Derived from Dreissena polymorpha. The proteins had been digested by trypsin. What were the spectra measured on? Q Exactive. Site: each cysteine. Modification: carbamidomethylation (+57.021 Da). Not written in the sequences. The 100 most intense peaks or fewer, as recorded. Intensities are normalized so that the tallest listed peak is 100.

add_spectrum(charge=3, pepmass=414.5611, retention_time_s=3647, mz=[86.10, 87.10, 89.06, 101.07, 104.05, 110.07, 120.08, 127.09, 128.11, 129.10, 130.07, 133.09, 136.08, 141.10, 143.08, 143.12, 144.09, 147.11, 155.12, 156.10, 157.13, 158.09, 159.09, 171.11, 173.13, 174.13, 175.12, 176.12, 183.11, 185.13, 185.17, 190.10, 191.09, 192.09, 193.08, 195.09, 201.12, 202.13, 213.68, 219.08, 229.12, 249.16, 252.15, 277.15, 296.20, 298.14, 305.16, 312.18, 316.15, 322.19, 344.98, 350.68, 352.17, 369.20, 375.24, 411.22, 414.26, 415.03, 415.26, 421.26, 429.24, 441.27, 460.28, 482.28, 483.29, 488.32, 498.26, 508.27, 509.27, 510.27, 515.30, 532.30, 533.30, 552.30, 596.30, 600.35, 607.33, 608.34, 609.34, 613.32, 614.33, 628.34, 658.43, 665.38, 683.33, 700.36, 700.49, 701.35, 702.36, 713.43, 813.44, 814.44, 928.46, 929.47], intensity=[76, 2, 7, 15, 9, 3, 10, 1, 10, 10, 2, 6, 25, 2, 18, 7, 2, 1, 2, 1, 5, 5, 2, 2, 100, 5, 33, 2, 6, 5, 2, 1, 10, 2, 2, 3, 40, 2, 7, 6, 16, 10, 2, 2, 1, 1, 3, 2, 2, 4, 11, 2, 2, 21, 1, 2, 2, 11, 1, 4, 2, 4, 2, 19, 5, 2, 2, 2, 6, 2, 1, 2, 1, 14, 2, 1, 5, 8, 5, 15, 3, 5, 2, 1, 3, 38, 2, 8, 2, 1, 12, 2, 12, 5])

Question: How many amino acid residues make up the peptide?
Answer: Residues: 11.

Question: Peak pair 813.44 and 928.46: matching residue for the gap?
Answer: For a gap of 115.02, the match is aspartate (D), with residue mass 115.03.

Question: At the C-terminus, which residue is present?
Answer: R (arginine).

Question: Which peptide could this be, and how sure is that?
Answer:
- TVLDISMLGHR (confidence 99%)

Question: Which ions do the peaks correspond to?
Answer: L/I immonium = 86.10, L/I immonium 13C = 87.10, M immonium = 104.05, H immonium = 110.07, internal LG-CO = 143.12, y1-NH3 = 158.09, internal LG = 171.11, a2 = 173.13, a2 13C = 174.13, y1 = 175.12, y1 13C = 176.12, b2-H2O = 183.11, internal SM-CO = 191.09, internal SM-CO 13C = 192.09, internal GH = 195.09, b2 = 201.12, b2 13C = 202.13, internal SM = 219.08, internal LD = 229.12, b3-H2O = 296.20, internal DIS-H2O = 298.14, y2 = 312.18, internal DIS = 316.15, y6^2 = 350.68, y3-NH3 = 352.17, y3 = 369.20, b4-H2O = 411.22, b4 = 429.24, internal VLDI = 441.27, y4 = 482.28, y4 13C = 483.29, y5-NH3 = 596.30, y5 = 613.32, y5 13C = 614.33, y6-NH3 = 683.33, y6 = 700.36, y6 13C = 701.35, y6 13C2 = 702.36, y7 = 813.44, y7 13C = 814.44, y8 = 928.46, y8 13C = 929.47

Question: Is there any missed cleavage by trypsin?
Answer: It has none.